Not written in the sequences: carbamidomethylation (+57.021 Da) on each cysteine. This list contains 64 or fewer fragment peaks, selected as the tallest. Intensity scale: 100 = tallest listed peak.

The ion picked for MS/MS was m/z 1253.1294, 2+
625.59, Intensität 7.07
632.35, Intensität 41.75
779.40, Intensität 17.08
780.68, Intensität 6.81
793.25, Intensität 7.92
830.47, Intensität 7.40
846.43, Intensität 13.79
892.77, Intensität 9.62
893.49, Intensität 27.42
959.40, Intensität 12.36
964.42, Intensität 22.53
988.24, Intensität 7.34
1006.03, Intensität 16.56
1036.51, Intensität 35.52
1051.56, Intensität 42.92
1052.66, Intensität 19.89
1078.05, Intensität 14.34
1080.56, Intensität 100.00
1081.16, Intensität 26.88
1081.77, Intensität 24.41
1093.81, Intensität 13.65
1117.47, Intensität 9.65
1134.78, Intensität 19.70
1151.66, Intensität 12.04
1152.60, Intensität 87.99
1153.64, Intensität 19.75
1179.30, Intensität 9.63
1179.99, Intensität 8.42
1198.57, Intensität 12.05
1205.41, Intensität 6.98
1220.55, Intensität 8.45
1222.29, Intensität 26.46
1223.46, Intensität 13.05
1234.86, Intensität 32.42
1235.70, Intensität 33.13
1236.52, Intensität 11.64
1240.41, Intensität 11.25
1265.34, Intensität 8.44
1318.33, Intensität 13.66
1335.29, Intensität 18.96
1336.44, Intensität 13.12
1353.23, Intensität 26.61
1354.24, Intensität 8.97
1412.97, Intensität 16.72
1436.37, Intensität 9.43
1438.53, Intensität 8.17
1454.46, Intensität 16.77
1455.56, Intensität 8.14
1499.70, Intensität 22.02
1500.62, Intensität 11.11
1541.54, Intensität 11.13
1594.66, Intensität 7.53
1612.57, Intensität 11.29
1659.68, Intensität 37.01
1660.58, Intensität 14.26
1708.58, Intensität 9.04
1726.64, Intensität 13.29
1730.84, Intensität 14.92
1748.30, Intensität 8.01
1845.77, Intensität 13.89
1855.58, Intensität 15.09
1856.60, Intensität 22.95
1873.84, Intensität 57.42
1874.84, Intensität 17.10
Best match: AFTNPEDACSFITSANFPALVVK(+6)
Confidence: 99%
PTMs: a heavy SILAC label on K23 | Calculated monoisotopic mass: 2504.2353 Da | Precursor error: +3.6 ppm | Intensity explained: 59% | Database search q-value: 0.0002 | Protein: Trifunctional purine biosynthetic protein adenosine-3 (Gart, Q64737) | Position in protein: 126-148 | Species: Mus musculus | Residues the ladder does not order: A1-N4, P5-E6, P18-K23
Peak identities: y6 = 632.35 | y7 = 779.40 | y15++ = 830.47 | b8 = 846.43 | y8 = 893.49 | y9 = 964.42 | b9-H2O = 988.24 | y19++ = 1036.51 | y10 = 1051.56 | y10 isotope = 1052.66 | y11 = 1152.60 | y11 isotope = 1153.64 | b11-H2O = 1222.29 | b11-H2O isotope = 1223.46 | b11 = 1240.41 | y13 = 1412.97 | b13-H2O = 1436.37 | b13 = 1454.46 | b13 isotope = 1455.56 | y14 = 1499.70 | y14 isotope = 1500.62 | b14 = 1541.54 | b15-H2O = 1594.66 | b15 = 1612.57 | y15 = 1659.68 | y15 isotope = 1660.58 | b16-H2O = 1708.58 | b16 = 1726.64 | y16 = 1730.84 | y17 = 1845.77 | b17-H2O = 1855.58 | b17-NH3 = 1856.60 | b17 = 1873.84 | b17 isotope = 1874.84

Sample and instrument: Taxon: Mus musculus. Sample conditions: strain: TtT/GF; material: cultured cells; silac mix: vehicle (light) and SB431542 TGFβ receptor I inhibitor (heavy); fraction: fraction 4. Proteins were cut into peptides with trypsin. Instrument of acquisition: LTQ Orbitrap. MS2 resolution: low (0.5 m/z tolerance).